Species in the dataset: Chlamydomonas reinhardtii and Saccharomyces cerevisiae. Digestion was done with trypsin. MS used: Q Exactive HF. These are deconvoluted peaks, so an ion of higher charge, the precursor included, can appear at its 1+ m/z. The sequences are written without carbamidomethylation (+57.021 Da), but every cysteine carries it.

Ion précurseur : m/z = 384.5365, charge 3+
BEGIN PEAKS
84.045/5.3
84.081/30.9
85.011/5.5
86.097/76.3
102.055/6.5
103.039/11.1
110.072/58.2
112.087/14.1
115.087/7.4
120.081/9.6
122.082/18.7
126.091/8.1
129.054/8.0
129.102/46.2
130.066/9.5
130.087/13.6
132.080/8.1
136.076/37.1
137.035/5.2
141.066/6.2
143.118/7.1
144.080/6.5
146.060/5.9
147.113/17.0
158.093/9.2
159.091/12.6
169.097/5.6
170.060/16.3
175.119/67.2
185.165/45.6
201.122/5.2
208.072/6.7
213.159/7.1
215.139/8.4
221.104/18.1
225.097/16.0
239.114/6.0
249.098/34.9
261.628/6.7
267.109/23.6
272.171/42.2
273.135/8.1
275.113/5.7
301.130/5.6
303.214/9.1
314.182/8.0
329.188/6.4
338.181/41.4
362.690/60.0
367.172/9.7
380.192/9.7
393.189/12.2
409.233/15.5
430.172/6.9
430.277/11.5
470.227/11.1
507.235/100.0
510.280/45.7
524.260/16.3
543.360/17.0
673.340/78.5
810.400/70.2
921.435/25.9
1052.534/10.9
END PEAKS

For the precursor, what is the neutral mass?
1150.588 Da, the result of (m/z minus 1.00728) times 3.

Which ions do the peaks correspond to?
84.05 -> E-H2O immonium, 86.10 -> L/I immonium, 102.06 -> E immonium, 110.07 -> H immonium, 112.09 -> R-NH3 immonium, 136.08 -> Y immonium, 158.09 -> y1-NH3, 175.12 -> y1, 185.17 -> a2, 213.16 -> b2, 221.10 -> internal TH-H2O, 239.11 -> internal TH, 249.10 -> internal EH-H2O, 267.11 -> internal EH, 272.17 -> y2, 273.14 -> internal HY-CO, 301.13 -> internal HY, 380.19 -> internal IEH, 409.23 -> y3, 430.17 -> internal EHY, 470.23 -> y7²⁺, 510.28 -> y4, 673.34 -> y5, 810.40 -> y6, 921.44 -> y7-H2O, 1052.53 -> y8

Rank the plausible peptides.
VIEHYTHPR (confidence 99%)

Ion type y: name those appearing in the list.
y1, y2, y3, y4, y5, y6, y7 and y8.

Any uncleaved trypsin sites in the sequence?
No.